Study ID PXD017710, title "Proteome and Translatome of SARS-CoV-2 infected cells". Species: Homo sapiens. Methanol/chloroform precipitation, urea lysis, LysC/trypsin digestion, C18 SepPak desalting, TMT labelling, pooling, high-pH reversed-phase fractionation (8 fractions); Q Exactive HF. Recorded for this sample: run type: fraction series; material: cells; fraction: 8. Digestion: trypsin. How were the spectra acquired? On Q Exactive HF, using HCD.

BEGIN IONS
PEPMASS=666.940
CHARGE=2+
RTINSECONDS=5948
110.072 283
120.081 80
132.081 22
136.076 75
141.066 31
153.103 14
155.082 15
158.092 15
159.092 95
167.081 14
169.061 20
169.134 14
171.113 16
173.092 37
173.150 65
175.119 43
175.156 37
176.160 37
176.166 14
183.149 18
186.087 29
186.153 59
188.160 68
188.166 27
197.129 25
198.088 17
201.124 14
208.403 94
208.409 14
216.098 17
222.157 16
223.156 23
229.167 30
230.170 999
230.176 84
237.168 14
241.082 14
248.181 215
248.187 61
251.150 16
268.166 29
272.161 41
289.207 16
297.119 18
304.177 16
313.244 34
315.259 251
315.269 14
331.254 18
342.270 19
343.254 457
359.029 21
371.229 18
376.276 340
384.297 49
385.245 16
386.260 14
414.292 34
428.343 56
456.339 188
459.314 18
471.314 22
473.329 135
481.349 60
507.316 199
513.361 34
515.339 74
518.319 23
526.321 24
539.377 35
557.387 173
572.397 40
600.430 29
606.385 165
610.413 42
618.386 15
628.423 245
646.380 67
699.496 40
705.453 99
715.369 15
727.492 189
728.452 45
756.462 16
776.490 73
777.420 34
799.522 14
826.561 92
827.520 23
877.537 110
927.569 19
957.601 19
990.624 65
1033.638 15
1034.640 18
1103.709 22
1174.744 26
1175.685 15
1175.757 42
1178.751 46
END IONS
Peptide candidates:
  [+229.1629]-LITAVVMK[+229.1629]	confident, 99%
PTMs: a TMT 6/10/11-plex tag on the N-terminus and a TMT 6/10/11-plex tag on K8; Elemental formula: C56[13C]8H115N11[15N]2O14S; Calculated mass: 1331.8616 Da; Bonds covered: 7 of 7; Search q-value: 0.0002; Taxon: Homo sapiens; Observed mass: 1331.865 Da; Residues the ladder does not order: none
Peak assignments: internal TA-H2O = 155.082 | internal AV = 171.113 | internal TA = 173.092 | intact tag = 230.170 | internal TAV = 272.161 | a1 = 315.259 | b1 = 343.254 | internal TAVV = 371.229 | y1 = 376.276 | internal ITAV = 385.245 | a2 = 428.343 | b2 = 456.339 | y2 = 507.316 | b3-H2O = 539.377 | b3 = 557.387 | a4 = 600.430 | y3 = 606.385 | b4-H2O = 610.413 | b4 = 628.423 | a5 = 699.496 | y4 = 705.453 | b5 = 727.492 | y5 = 776.490 | b6 = 826.561 | y6 = 877.537 | b7 = 957.601 | y7 = 990.624